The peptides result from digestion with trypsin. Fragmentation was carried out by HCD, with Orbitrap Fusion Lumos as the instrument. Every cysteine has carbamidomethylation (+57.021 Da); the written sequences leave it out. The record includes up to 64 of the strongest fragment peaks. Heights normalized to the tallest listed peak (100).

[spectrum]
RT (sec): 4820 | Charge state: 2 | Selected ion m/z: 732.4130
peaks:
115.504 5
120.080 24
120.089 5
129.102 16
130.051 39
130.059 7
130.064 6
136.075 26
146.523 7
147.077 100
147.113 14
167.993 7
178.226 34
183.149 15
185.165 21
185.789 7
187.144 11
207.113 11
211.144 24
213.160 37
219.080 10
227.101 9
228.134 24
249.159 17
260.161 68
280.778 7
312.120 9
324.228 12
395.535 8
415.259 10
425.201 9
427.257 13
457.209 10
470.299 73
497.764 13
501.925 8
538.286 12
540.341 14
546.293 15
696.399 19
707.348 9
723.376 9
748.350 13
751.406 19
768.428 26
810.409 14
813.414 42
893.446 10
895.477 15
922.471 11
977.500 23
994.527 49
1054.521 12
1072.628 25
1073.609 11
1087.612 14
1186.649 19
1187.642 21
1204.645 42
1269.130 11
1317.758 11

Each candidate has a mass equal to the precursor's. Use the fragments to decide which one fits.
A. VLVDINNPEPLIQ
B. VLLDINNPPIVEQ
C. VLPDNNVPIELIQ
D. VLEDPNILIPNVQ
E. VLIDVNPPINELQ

Best fit: A

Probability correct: 0.99
What each peak is: {"130.05": "y1-NH3", "147.08": "y1", "183.15": "int(PL-CO)", "185.17": "a2", "211.14": "int(PL)", "213.16": "b2", "227.10": "int(PE)", "228.13": "int(IN)", "260.16": "y2", "324.23": "int(PLI)", "427.26": "b4", "457.21": "int(DINN)", "470.30": "y4", "540.34": "b5", "696.40": "y6", "751.41": "b7-NH3", "768.43": "b7", "977.50": "b9-NH3", "994.53": "b9", "1186.65": "b11-H2O", "1187.64": "b11-NH3", "1317.76": "b12"}